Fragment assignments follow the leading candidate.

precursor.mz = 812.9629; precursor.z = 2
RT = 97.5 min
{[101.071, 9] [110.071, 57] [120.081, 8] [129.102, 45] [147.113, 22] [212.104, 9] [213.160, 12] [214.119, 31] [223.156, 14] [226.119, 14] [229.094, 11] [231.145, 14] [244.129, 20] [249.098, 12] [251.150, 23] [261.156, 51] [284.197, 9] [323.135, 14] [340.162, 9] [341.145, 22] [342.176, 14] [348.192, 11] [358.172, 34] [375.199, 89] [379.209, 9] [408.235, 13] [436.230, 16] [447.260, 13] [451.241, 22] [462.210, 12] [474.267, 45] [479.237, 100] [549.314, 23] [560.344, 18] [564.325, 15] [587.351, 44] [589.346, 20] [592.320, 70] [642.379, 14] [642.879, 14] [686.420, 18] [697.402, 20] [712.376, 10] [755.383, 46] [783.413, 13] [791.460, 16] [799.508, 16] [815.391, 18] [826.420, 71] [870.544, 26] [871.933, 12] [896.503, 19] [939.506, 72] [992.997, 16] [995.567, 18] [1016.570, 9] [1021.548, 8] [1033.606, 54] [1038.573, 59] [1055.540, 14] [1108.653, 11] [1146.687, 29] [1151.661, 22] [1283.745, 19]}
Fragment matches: Q immonium at 101.071 | H immonium at 110.071 | internal HLQ at 379.209 | a5 at 451.241 | b5-NH3 at 462.210 | b5 at 479.237 | a6 at 564.325 | b6 at 592.320 | b8 at 826.420 | b9 at 939.506 | y8-NH3 at 1016.570 | y8 at 1033.606 | y9 at 1146.687
Leading candidate: IGHGNLPHLQQRVR, probable
Calculated mass: 1623.9070 Da; Backbone bonds with an ion: 4 of 13; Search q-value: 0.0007; Organism: Mus musculus; Neutral mass: 1623.911 Da; Order not fixed by the main ion series: I1-N5, P7-H8, Q10-R14

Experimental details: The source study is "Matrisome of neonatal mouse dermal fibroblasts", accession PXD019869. The material is from Mus musculus. The study compares the protein composition of extracellular matrices deposited in vitro by neonatal mouse dermal fibroblasts from wild-type, Spag17 heterozygous and Spag17 knockout mice. Cell-derived matrices were decellularized and analysed by label-free LC-MS/MS proteomics. Sample details: material: extracellular matrix deposited by neonatal dermal fibroblasts; genotype: Spag17 heterozygous; extract: decellularized matrix, urea solubilized, deglycosylated, Lys-C/trypsin digest. Peptides were produced with trypsin as the protease. Instrument = LTQ Orbitrap Velos.